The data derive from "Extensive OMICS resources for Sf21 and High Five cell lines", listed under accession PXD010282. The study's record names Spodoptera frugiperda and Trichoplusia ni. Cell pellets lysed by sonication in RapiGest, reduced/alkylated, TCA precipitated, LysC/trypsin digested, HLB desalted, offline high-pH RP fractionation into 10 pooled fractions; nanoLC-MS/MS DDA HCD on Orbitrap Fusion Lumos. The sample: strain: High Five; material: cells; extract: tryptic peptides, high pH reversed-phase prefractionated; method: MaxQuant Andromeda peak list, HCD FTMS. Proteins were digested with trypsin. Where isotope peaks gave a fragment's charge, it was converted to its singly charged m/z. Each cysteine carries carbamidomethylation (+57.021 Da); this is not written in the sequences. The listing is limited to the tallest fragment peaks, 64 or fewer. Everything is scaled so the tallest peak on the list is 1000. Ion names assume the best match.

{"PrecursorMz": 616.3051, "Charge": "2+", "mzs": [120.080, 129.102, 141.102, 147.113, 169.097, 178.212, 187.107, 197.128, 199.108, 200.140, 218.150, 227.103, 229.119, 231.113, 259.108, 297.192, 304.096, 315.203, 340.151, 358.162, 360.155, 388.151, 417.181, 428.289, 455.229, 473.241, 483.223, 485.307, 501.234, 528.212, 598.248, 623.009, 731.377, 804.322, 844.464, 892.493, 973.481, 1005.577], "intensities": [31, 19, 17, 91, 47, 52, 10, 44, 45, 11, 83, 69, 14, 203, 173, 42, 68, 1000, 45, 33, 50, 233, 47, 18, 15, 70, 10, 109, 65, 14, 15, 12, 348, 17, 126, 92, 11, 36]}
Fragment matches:
| m/z | ion |
|---|---|
| 120.08 | imm. F |
| 129.10 | y1-H2O+ |
| 141.10 | int. PA-CO |
| 147.11 | y1+ |
| 169.10 | int. PA |
| 200.14 | y2-H2O+ |
| 218.15 | y2+ |
| 229.12 | int. ID |
| 231.11 | a2+ |
| 259.11 | b2+ |
| 297.19 | y3-H2O+ |
| 304.10 | int. DMG |
| 315.20 | y3+ |
| 340.15 | int. EID-H2O |
| 358.16 | int. EID |
| 360.16 | a3+ |
| 388.15 | b3+ |
| 417.18 | int. IDMG |
| 428.29 | y4+ |
| 473.24 | a4+ |
| 483.22 | b4-H2O+ |
| 485.31 | y5+ |
| 501.23 | b4+ |
| 598.25 | b5-H2O+ |
| 731.38 | y7+ |
| 804.32 | b7+ |
| 844.46 | y8+ |
Top candidate: [Gln->pyro-Glu]-QFEIDMGIPAK
Estimated confidence: 99%
Modified residues: cyclisation to pyroglutamate on the N-terminus
Theoretical neutral mass: 1230.5955 Da
Mass error: +0.2 ppm
Cleavages seen: 8 of 10
Observed mass: 1230.596 Da